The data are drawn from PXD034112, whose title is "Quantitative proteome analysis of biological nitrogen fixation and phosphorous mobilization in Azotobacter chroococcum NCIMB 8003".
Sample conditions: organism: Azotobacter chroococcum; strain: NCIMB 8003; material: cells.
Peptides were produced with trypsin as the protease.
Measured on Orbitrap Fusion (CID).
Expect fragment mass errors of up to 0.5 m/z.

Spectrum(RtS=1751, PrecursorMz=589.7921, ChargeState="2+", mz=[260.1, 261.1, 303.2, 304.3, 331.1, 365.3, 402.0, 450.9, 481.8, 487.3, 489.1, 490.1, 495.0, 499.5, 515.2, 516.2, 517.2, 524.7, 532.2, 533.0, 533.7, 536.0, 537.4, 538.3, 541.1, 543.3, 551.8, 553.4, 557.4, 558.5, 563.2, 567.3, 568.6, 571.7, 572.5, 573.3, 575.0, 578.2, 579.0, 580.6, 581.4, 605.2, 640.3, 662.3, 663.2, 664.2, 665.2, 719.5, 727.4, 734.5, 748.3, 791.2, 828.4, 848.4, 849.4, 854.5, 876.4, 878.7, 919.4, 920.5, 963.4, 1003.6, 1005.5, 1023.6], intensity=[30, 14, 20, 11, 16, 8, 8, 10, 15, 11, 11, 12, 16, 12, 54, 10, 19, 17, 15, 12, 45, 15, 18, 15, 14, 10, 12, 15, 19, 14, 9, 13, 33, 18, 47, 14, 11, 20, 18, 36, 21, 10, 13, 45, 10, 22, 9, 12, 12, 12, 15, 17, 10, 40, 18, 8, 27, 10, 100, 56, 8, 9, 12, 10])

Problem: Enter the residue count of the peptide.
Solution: Peptide length = 11 residues.

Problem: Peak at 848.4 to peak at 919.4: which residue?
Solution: Peak-to-peak difference 71.0; matches alanine (A), residue mass 71.0.

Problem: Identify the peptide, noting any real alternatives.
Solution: MKAGEFPDGAR, probability 99%

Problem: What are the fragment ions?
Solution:
515.2 y5
662.3 y6 +F
848.4 y8 +GE
919.4 y9 +A
260.1 b2 +MK
331.1 b3 +A
517.2 b5 +GE
664.2 b6 +F
876.4 b8 +PD
303.2 a3 or y3
580.6 parent-18(2+)
516.2 y5 M+1
663.2 y6 M+1
665.2 b6 M+1
849.4 y8 M+1
920.5 y9 M+1

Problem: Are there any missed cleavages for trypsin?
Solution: No cut occurred after K2, so the count is 1.

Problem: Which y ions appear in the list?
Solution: y5, y6, y8 and y9.